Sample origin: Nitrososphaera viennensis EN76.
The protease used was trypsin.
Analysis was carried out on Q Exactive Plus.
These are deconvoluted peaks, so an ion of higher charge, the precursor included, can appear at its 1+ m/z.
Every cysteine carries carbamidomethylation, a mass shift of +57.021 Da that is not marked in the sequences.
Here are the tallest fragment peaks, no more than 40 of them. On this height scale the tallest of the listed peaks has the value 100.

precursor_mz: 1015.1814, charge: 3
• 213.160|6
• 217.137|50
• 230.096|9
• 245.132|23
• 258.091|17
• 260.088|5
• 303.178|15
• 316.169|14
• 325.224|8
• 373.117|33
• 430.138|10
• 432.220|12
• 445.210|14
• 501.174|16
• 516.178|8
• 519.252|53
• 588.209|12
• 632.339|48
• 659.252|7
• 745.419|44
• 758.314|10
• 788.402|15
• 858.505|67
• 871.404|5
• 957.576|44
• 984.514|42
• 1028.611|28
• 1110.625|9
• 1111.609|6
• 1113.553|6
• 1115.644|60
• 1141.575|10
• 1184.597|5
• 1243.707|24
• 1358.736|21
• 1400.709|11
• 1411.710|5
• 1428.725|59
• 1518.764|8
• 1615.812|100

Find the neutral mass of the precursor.
3042.522 Da [(m/z − 1.00728) × 3].

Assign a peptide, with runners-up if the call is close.
MIAEPVKLLDCSAPCDGASAVLLLSEQR
Certainty: 99%

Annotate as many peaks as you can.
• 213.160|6 int(VL)
• 217.137|50 a2
• 230.096|9 int(PC-CO)
• 245.132|23 b2
• 258.091|17 int(PC)
• 260.088|5 unknown
• 303.178|15 y2
• 316.169|14 b3
• 325.224|8 int(PVK)
• 373.117|33 int(PCD)
• 430.138|10 int(PCDG)
• 432.220|12 y3
• 445.210|14 b4
• 501.174|16 int(PCDGA)
• 516.178|8 unknown
• 519.252|53 y4
• 588.209|12 int(PCDGAS)
• 632.339|48 y5
• 659.252|7 unknown
• 745.419|44 y6
• 758.314|10 unknown
• 788.402|15 unknown
• 858.505|67 y7
• 871.404|5 unknown
• 957.576|44 y8
• 984.514|42 unknown
• 1028.611|28 y9
• 1110.625|9 b10
• 1111.609|6 unknown
• 1113.553|6 unknown
• 1115.644|60 y10
• 1141.575|10 unknown
• 1184.597|5 unknown
• 1243.707|24 y12
• 1358.736|21 y13
• 1400.709|11 unknown
• 1411.710|5 b13-NH3
• 1428.725|59 b13
• 1518.764|8 y14
• 1615.812|100 y15

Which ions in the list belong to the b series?
b2, b3, b4, b10 and b13.

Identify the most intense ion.
You are looking at y15 at m/z 1615.812, which corresponds to the last 15 residues (PCDGASAVLLLSEQR), charge 1+.